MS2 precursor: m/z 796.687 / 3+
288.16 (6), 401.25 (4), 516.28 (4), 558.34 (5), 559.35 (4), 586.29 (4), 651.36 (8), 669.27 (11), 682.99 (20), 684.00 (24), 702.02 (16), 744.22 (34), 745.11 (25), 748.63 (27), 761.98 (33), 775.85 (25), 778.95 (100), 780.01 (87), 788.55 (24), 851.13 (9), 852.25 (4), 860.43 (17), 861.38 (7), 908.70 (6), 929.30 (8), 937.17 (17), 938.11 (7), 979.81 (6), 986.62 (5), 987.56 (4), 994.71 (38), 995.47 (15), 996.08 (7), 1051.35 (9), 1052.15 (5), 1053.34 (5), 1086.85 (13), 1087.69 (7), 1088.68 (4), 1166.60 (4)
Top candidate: SEAIDGN[Deamidated]GEIKGENIDADN[Deamidated]DGPR
Chance of being right: 0.45
Other candidates: SEAIDGNGEIKGEN[Deamidated]IDADN[Deamidated]DGPR - 0.25; SEAIDGN[Deamidated]GEIKGEN[Deamidated]IDADNDGPR - 0.05
Localization is not certain.
Measured neutral mass: 2387.039 Da
Assignments, taking the likeliest candidate:
288.16 6 b3
401.25 4 b4
516.28 4 b5
558.34 5 b11^2
559.35 4 unassigned
586.29 4 unassigned
651.36 8 b13^2
669.27 11 unassigned
682.99 20 unassigned
684.00 24 unassigned
702.02 16 unassigned
744.22 34 unassigned
745.11 25 unassigned
748.63 27 unassigned
761.98 33 unassigned
775.85 25 unassigned
778.95 100 unassigned
780.01 87 unassigned
788.55 24 unassigned
851.13 9 y16^2
852.25 4 unassigned
860.43 17 y8
861.38 7 y8 isotope
908.70 6 y17^2
929.30 8 unassigned
937.17 17 y18^2
938.11 7 unassigned
979.81 6 unassigned
986.62 5 unassigned
987.56 4 unassigned
994.71 38 y19^2
995.47 15 unassigned
996.08 7 unassigned
1051.35 9 y20^2
1052.15 5 unassigned
1053.34 5 unassigned
1086.85 13 y21^2
1087.69 7 unassigned
1088.68 4 unassigned
1166.60 4 unassigned

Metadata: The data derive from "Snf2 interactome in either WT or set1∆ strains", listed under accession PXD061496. The sample was prepared from Saccharomyces cerevisiae. The sample: material: Snf2-GFP affinity purification; extract: GFP nanobody pull-down, in-gel trypsin digest. Proteolysis: trypsin. The instrument used was Orbitrap Fusion. Fragment tolerance: 0.5 m/z.